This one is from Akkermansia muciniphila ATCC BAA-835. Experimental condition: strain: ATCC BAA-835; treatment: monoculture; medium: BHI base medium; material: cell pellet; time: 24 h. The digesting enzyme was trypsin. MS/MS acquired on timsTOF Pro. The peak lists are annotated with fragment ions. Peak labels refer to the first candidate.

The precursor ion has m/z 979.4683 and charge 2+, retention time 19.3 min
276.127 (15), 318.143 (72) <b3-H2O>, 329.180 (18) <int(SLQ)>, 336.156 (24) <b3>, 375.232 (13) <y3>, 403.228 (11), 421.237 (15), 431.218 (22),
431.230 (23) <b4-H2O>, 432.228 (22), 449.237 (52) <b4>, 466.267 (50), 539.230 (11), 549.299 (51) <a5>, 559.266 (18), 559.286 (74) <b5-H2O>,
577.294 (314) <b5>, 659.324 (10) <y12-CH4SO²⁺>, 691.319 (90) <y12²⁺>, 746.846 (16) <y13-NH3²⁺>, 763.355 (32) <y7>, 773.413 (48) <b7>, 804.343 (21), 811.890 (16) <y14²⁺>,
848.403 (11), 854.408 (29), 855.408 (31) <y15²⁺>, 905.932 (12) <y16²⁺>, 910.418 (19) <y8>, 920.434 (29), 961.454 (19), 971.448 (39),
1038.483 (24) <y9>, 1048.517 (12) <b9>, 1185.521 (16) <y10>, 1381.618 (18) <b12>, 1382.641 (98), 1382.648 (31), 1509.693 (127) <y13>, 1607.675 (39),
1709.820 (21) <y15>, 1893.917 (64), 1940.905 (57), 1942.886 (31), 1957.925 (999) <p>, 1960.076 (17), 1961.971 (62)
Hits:
1. FTSLQPVM[Oxidation]QFADSDSLR: 99%
Modifications: oxidation on M8
Molecular formula: C85H132N22O29S
Monoisotopic mass: 1956.9251 Da
Mass error: -1.6 ppm
Backbone bonds with an ion: 11 of 16
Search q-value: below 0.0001
Protein match: oligopeptidase A (Amuc_2167, B2UPU6)
Residues: 222-238
Taxon: Akkermansia muciniphila
Measured neutral mass: 1956.922 Da
Order not fixed by the main ion series: P6-V7, A11-D12, S13-D14, S15-R17